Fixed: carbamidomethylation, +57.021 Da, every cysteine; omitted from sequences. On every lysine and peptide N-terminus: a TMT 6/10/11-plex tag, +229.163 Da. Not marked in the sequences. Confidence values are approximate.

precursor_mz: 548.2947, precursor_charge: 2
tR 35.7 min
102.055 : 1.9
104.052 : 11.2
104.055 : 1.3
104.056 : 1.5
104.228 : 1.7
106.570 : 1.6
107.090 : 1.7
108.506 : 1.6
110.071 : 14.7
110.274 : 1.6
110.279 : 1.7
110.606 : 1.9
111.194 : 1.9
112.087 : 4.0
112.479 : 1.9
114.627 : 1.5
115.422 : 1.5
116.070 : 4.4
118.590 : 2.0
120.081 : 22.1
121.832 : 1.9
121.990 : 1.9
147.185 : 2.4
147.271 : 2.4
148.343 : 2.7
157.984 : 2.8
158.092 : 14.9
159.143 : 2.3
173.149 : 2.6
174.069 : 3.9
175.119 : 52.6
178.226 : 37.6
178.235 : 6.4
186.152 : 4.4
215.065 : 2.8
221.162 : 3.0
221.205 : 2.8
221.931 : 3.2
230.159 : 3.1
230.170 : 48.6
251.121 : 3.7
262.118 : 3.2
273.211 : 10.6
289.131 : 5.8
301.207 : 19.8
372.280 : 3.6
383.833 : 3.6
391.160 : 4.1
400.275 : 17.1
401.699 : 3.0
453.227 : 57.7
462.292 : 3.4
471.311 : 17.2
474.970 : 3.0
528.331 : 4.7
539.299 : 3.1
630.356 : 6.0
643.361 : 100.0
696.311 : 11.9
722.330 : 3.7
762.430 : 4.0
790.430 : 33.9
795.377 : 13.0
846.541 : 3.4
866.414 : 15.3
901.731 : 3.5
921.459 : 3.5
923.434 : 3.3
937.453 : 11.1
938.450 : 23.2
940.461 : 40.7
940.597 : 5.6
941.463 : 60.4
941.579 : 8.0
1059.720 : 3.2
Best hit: AVAGDFMR
Match confidence: 99%
Modified residues: only the fixed ones
Formula: C45[13C]4H79N12[15N]O13S
Calculated mass: 1094.5746 Da
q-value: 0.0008
Neutral mass: 1094.575 Da
Residues the ladder does not order: none
Peak labels: 104.052: imm. M, 112.087: imm. R-NH3, 120.081: imm. F, 158.092: y1-NH3+, 175.119: y1+, 230.170: tag ion, 273.211: a1+, 289.131: y2-NH3+, 301.207: b1+, 372.280: a2+, 391.160: internal-AGDF, 400.275: b2+, 453.227: y3+, 471.311: b3+, 528.331: b4+, 643.361: b5+, 696.311: y6+, 762.430: a6+, 790.430: b6+, 795.377: y7+, 921.459: b7+

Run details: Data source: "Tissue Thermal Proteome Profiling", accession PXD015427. Taxonomy: Rattus norvegicus. The peptides come from proteins digested with trypsin. Peptides were fragmented with HCD and the spectra were recorded on Q Exactive.